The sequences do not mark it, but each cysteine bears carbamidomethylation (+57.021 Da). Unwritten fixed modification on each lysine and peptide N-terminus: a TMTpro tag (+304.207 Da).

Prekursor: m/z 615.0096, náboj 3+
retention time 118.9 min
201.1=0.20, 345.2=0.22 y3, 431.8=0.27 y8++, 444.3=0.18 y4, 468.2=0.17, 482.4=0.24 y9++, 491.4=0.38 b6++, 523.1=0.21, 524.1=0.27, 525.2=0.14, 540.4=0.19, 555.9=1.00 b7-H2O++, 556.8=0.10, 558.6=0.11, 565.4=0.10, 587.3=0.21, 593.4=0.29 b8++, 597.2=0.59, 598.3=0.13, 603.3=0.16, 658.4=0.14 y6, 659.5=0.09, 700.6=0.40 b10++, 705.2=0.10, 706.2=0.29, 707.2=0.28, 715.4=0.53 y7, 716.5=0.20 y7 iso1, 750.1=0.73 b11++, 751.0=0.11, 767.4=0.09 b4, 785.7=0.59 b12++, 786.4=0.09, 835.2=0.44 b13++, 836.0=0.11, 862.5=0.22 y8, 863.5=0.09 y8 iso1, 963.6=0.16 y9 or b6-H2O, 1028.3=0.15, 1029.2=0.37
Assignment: MVMTLTFGDVVAVR, probability 90%
Elemental formula: C76[13C]7H140N18[15N]2O22S2; Calculated mass: 1842.0068 Da; Mass error: +0.1 ppm; Backbone bonds with an ion: 9 of 13; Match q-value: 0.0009; Protein: Fatty acid-binding protein, brain (FABP7, O15540); Organism: Homo sapiens; Measured neutral mass: 1842.007 Da

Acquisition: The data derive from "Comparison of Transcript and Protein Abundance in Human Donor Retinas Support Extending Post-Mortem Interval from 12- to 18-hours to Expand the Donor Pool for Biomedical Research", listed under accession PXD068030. This one is from Homo sapiens. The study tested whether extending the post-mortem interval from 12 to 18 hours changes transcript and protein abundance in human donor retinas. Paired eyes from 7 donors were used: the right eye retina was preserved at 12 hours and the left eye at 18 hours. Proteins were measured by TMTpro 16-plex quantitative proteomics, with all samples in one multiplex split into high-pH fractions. Sample conditions: material: retina (macular punch inferior to fovea); mixed in multiplex: post-mortem interval 12 h and 18 h, 7 donors; fraction: high pH fraction 33% acetonitrile. Proteolysis: trypsin. Spectra were recorded on Orbitrap Eclipse using CID fragmentation. Fragments were measured at unit resolution, so match them within 0.5 m/z.